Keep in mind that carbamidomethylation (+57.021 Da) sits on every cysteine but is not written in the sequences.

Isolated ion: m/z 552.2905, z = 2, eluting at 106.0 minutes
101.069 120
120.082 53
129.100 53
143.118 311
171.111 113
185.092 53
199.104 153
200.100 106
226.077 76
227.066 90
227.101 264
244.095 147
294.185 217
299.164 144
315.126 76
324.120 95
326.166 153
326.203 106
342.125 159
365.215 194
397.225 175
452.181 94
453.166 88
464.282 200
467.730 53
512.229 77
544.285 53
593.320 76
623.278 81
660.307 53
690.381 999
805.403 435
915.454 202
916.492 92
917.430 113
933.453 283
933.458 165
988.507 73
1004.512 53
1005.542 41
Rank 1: VAQDPEVAFK
P(correct): 99%
Modifications: none; Formula: C50H78N12O16; Precursor mass error: +0.5 ppm; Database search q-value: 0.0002; Measured neutral mass: 1102.566 Da; Order taken from the database: V1-A2, A8-K10
Explained peaks:
y3	365.215
y4	464.282
y5	593.320
y6	690.381
y7	805.403
y8	933.458
b2	171.111
b3	299.164
y1-H2O	129.100
y8-H2O	915.454
a2	143.118
PE-CO internal	199.104
AQ internal	200.100
PE internal	227.101
AQD internal	315.126
PEV internal	326.166
DPE internal	342.125
Imm-Q	101.069
Imm-F	120.082

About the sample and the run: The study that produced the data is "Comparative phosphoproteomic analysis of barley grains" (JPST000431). The study asks how abscisic acid signalling through protein phosphorylation changes during after-ripening, when barley seed dormancy is lost. Phosphoproteomes of embryos from barley grains were compared. Sample details: organism: Hordeum vulgare; material: seed embryo; extract: phosphopeptide enrichment (HAMMOC). The protein sample was treated with trypsin for digestion. For these measurements the instrument was TripleTOF 5600.